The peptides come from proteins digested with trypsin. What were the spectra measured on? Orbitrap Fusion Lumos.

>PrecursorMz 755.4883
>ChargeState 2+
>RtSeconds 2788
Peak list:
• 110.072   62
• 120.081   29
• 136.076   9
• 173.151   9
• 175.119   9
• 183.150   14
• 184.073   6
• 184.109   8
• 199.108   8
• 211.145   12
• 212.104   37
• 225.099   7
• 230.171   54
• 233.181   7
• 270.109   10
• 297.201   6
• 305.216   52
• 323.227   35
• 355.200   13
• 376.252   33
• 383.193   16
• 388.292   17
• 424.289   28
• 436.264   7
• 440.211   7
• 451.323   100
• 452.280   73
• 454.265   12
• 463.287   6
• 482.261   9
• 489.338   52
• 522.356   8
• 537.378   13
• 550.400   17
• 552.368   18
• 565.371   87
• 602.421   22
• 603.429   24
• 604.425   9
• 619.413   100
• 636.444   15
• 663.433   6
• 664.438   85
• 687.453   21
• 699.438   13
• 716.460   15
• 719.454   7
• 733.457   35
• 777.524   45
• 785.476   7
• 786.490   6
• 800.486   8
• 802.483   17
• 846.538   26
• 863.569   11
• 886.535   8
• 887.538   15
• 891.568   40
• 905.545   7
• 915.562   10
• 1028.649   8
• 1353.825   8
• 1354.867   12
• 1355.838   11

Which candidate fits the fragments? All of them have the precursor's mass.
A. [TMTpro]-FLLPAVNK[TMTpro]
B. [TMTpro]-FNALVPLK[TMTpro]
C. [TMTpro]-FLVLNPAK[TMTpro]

The answer is C. Tally of matched b and y ions: 5 for A, 2 for B and 10 for C.

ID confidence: confident
Ion assignments: y3 at 619.413, y1 at 451.323, b2 at 565.371, b3 at 664.438, b1 at 452.280, intact tag at 305.216, b4 at 777.524, b5 at 891.568, int. NP at 212.104, y4 at 733.457, F immonium at 120.081, a1 at 424.289, y5 at 846.538, a3 at 636.444, a2 at 537.378, a5 at 863.569, int. NP-28 at 184.109, y2 at 522.356